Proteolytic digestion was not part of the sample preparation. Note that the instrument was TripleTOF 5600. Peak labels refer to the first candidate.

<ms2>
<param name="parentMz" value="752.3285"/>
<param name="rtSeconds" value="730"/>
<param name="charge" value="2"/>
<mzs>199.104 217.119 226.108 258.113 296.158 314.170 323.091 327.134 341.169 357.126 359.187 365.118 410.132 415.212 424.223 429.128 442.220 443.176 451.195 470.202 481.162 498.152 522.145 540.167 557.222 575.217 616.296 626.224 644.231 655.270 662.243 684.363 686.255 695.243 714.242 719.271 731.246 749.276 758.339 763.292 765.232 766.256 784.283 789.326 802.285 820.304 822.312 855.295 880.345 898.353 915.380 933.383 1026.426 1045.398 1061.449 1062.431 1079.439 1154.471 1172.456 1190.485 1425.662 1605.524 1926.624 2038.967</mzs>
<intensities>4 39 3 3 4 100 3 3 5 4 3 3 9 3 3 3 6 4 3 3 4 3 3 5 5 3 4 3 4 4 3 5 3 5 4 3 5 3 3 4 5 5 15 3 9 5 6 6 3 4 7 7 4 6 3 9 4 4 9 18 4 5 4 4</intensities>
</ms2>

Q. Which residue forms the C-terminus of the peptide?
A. T (threonine).

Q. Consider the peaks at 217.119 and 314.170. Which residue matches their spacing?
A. The residue mass of proline (P) is 97.053, which matches the gap of 97.051.

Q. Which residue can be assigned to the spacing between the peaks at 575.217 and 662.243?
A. The peaks are 87.026 apart, matching serine (S) with residue mass 87.032.

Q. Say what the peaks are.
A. y2 = 217.12, y3 = 314.17, y4 = 442.22, y6 = 684.36, b5 = 575.22, b6 = 662.24, b7 = 749.28, b8 = 820.30, b9 = 933.38, b10 = 1062.43, b11 = 1190.49, y2-H2O = 199.10, y3-H2O = 296.16, y4-H2O = 424.22, b4-NH3 = 429.13, b6-H2O = 644.23, b7-H2O = 731.25, b8-H2O = 802.29, b9-H2O = 915.38, b10-NH3 = 1045.40, b11-H2O = 1172.46, int. EQ = 258.11

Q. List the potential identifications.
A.
1. EDNSESSAIEQPPT	0.99

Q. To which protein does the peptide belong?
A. NEDD4 family-interacting protein 2 (NDFIP2, Q9NV92), residues 112 to 125.

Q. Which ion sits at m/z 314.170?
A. mz=314.170; ion=y3; description=the last 3 residues (PPT), charge 1+

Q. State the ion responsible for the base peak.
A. At m/z 314.170 the ion is y3, which denotes the last 3 residues (PPT), charge 1+.